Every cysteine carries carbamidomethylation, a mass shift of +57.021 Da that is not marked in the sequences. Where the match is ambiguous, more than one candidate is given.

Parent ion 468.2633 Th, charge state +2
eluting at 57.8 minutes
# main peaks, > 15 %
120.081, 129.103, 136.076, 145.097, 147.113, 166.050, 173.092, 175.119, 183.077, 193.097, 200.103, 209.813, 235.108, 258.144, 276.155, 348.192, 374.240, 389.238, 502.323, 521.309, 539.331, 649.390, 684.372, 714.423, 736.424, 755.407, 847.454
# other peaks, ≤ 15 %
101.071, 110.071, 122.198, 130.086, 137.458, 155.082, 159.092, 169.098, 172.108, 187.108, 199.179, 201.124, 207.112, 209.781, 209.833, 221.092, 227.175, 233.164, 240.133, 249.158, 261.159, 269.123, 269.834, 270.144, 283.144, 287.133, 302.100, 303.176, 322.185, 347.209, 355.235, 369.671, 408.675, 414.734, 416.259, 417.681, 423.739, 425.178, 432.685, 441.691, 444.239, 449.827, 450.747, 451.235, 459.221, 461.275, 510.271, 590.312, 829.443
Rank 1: AQSFLIEK
Chance of being right: 99%
Formula: C43H70N10O13
Monoisotopic mass: 934.5124 Da
Precursor error: -0.4 ppm
Explained intensity: 45%
Bond coverage: 6 of 7
From protein: Mini-ribonuclease 3 (mrnC, A0A3S6QSG9)
Organism: Liquorilactobacillus hordei
Measured neutral mass: 934.512 Da
Order taken from the database: A1-Q2
Peak assignments:
m/z 101.07: Q immonium
m/z 120.08: F immonium
m/z 129.10: y1-H2O
m/z 130.09: y1-NH3
m/z 147.11: y1
m/z 172.11: a2
m/z 183.08: b2-NH3
m/z 200.10: b2
m/z 258.14: y2-H2O
m/z 269.12: b3-H2O
m/z 276.16: y2
m/z 287.13: b3
m/z 348.19: int SFL
m/z 374.24: int FLI
m/z 389.24: y3
m/z 423.74: y7-H2O^2+
m/z 461.28: int SFLI
m/z 502.32: y4
m/z 649.39: y5
m/z 736.42: y6
m/z 847.45: y7-NH3

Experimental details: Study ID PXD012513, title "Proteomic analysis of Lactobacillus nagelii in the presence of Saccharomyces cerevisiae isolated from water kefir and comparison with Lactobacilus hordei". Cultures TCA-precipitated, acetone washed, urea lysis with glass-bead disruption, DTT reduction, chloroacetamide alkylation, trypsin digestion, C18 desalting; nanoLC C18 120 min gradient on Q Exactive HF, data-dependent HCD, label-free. Sample details: organism: Liquorilactobacillus hordei; strain: TMW 1.1822; material: whole culture cells; treatment: none (single culture); time: 10 hour; medium: water kefir medium. The proteins underwent trypsin digestion. Instrument: Q Exactive HF (fragmentation by HCD).